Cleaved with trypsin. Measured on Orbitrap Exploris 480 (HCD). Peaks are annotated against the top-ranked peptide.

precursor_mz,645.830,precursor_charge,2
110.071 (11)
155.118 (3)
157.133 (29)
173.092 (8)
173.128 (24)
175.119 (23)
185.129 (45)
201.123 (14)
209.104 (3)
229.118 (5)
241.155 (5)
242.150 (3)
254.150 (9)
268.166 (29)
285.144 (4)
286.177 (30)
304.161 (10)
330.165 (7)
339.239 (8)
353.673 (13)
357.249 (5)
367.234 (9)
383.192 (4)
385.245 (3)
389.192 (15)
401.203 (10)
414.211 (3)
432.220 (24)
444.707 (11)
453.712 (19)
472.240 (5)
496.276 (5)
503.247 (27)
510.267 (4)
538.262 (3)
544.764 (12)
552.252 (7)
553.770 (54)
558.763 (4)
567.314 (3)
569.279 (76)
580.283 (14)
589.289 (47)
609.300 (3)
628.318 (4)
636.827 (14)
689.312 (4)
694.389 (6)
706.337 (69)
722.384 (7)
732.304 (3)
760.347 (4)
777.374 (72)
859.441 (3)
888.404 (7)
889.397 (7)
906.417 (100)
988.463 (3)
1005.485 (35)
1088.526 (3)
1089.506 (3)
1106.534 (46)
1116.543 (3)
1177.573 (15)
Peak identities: 175.12 = y1 +R, 304.16 = y2 +E, 432.22 = y3 +Q, 569.28 = y4 +H, 706.34 = y5 +H, 353.67 = y5++, 777.37 = y6 +A, 389.19 = y6++, 906.42 = y7 +E, 453.71 = y7++, 1005.49 = y8 +V, 503.25 = y8++, 1106.53 = y9 +T, 553.77 = y9++, 1177.57 = y10 +A, 589.29 = y10++, 185.13 = b2 +IA, 286.18 = b3 +T, 385.25 = b4 +V, 722.38 = b7 +EAH, 859.44 = b8 +H, 1116.54 = b10 +QE, 414.21 = y3-H2O, 552.25 = y4-NH3, 689.31 = y5-NH3, 760.35 = y6-NH3, 888.40 = y7-H2O, 889.40 = y7-NH3, 444.71 = y7-H2O++, 988.46 = y8-NH3, 1088.53 = y9-H2O, 1089.51 = y9-NH3, 544.76 = y9-H2O++, 580.28 = y10-H2O++, 268.17 = b3-H2O, 367.23 = b4-H2O, 496.28 = b5-H2O, 567.31 = b6-H2O, 157.13 = a2, 357.25 = a4, 694.39 = a7, 636.83 = precursor-H2O++, 173.09 = AT internal, 173.13 = TV-CO internal, 201.12 = TV internal, 209.10 = AH internal, 229.12 = VE internal, 330.17 = TVE internal, 401.20 = ATVE internal, 110.07 = immonium H
Leading candidate: IATVEAHHQER (confidence 0.99)
Formula: C54H87N19O18; Intensity explained: 94%; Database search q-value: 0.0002; Residues whose order the peaks leave open: none